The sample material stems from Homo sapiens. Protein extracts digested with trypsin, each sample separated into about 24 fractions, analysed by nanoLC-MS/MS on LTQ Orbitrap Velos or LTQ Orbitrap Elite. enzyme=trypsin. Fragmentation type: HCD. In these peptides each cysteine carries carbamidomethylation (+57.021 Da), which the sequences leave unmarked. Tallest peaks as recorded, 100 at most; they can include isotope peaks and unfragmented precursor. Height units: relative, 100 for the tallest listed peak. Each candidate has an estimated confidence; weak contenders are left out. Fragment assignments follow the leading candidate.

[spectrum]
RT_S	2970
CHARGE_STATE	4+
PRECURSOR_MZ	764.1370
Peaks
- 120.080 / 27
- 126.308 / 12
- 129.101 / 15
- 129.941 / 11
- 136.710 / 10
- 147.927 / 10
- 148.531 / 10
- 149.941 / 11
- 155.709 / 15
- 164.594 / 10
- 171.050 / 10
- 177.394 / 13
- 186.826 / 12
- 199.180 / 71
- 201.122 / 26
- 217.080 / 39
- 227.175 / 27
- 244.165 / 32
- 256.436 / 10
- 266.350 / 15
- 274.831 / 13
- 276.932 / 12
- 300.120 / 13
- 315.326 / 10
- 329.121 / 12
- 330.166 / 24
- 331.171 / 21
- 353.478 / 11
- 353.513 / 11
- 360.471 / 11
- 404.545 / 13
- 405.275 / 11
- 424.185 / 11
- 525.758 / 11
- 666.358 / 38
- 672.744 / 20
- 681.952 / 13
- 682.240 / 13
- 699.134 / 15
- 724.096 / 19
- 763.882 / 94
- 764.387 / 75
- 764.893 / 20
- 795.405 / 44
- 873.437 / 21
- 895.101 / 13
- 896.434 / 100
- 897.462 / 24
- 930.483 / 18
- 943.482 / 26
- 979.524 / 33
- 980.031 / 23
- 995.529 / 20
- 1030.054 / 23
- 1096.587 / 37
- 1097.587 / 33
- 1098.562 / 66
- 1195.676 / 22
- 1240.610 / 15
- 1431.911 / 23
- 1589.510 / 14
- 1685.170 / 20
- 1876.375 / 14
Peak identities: {"120.080": "imm F", "129.101": "y1-H2O", "164.594": "y3-NH3 2+", "199.180": "a2", "227.175": "b2", "244.165": "y2", "330.166": "internal SEL", "666.358": "y6", "873.437": "b16 2+", "895.101": "y24 3+", "896.434": "y8"}
Top hit: IISGIHM(ox)QTSESTKSELVTVTESFSTPK - 0.60